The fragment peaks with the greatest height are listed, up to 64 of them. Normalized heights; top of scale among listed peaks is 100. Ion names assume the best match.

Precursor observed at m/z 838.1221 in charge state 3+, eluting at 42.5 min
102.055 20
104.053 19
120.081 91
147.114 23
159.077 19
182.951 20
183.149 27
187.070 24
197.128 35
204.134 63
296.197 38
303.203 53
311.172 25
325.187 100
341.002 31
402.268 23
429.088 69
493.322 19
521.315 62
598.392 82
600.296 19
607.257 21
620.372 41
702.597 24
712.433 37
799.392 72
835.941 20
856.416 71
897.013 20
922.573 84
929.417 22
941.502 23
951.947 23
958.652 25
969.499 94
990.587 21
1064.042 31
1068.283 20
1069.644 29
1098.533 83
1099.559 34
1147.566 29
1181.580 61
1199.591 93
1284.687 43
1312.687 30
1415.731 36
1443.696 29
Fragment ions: 147.114 (y_1 +K), 204.134 (y_2 +G), 303.203 (y_3 +V), 402.268 (y_4 +V), 598.392 (y_6 +PV), 712.433 (y_7 +N), 922.573 (y_9 +PL), 1069.644 (y_10 +F), 187.070 (b_2 +DA), 799.392 (b_7), 856.416 (b_8 +G), 969.499 (b_9 +L), 1098.533 (b_10 +E), 1199.591 (b_11 +T), 600.296 (b_11²⁺), 1312.687 (b_12 +L), 1443.696 (b_13 +M), 1181.580 (b_11-H2O), 159.077 (a_2), 941.502 (a_9), 197.128 (internal PV), 296.197 (internal PVV), 311.172 (internal NPV), 325.187 (internal PLN), 620.372 (internal PLNPVV), 102.055 (imm E), 104.053 (imm M), 120.081 (imm F)
Leading candidate: DAIDRIDGLETLMFPLNPVVVGK (very high)
Mods: none; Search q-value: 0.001; Protein: Aldo/keto reductase (JK351_04475, A0A8T5CLV1); Protein positions: 152-174; Organism: Haloferax volcanii; Neutral mass: 2511.344 Da; Order not fixed by the main ion series: D1-A2, I3-D7, P15-L16, P18-V19

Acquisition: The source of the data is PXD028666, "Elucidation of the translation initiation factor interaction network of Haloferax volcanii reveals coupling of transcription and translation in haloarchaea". Material from Haloferax volcanii was analysed. Conditions of this sample: material: cytoplasmic extract, nickel affinity eluate; extract: His6-tag co-affinity isolation, tryptic digest. Protease used: trypsin. Instrument: LTQ Orbitrap Velos, HCD.